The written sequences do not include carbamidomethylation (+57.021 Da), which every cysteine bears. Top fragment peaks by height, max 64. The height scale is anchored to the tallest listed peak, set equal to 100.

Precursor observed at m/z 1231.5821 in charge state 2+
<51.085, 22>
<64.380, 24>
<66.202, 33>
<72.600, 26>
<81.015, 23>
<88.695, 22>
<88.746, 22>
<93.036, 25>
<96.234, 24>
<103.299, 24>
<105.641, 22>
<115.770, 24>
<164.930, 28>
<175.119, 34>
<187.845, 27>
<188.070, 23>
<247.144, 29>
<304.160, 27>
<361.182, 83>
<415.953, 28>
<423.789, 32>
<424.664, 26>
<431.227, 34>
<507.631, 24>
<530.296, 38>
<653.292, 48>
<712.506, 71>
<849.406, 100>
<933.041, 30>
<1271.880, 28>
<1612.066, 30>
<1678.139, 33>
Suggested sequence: VFTTVEDNQTTVMFPVYEGER
Chance of being right: 0.90
Modifications: none
Molecular formula: C109H164N26O37S
Error: +1.0 ppm
Backbone bonds with an ion: 6 of 20
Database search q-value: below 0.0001
Protein: non-chaperonin molecular chaperone ATPase (CNAG_00334, J9VEL7)
Precursor neutral mass: 2461.150 Da
Fragment annotation:
<51.085, 22> [unassigned]
<64.380, 24> [unassigned]
<66.202, 33> [unassigned]
<72.600, 26> [unassigned]
<81.015, 23> [unassigned]
<88.695, 22> [unassigned]
<88.746, 22> [unassigned]
<93.036, 25> [unassigned]
<96.234, 24> [unassigned]
<103.299, 24> [unassigned]
<105.641, 22> [unassigned]
<115.770, 24> [unassigned]
<164.930, 28> [unassigned]
<175.119, 34> [y(1)+]
<187.845, 27> [unassigned]
<188.070, 23> [unassigned]
<247.144, 29> [b(2)+]
<304.160, 27> [y(2)+]
<361.182, 83> [y(3)+]
<415.953, 28> [unassigned]
<423.789, 32> [unassigned]
<424.664, 26> [unassigned]
<431.227, 34> [b(4)-H2O+]
<507.631, 24> [unassigned]
<530.296, 38> [b(5)-H2O+]
<653.292, 48> [y(5)+]
<712.506, 71> [unassigned]
<849.406, 100> [y(7)+]
<933.041, 30> [unassigned]
<1271.880, 28> [unassigned]
<1612.066, 30> [unassigned]
<1678.139, 33> [unassigned]

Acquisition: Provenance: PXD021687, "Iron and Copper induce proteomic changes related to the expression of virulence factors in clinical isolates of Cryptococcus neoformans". Organism(s): Cryptococcus neoformans VNI. The study asks how combined iron and copper exposure changes the cytoplasmic proteome of two clinical isolates of Cryptococcus neoformans var. grubii VNI with high and low pathogenicity. Each isolate was grown in minimal medium with or without 50 µM iron plus 500 µM copper, in four biological replicates, and the conditions were compared by label-free quantitative proteomics. Experimental condition: strain: clinical isolate 2807 (VNI); material: cytoplasmic protein extract of yeast cells; medium: minimal medium. Digested with trypsin. The spectra were recorded on Q Exactive HF.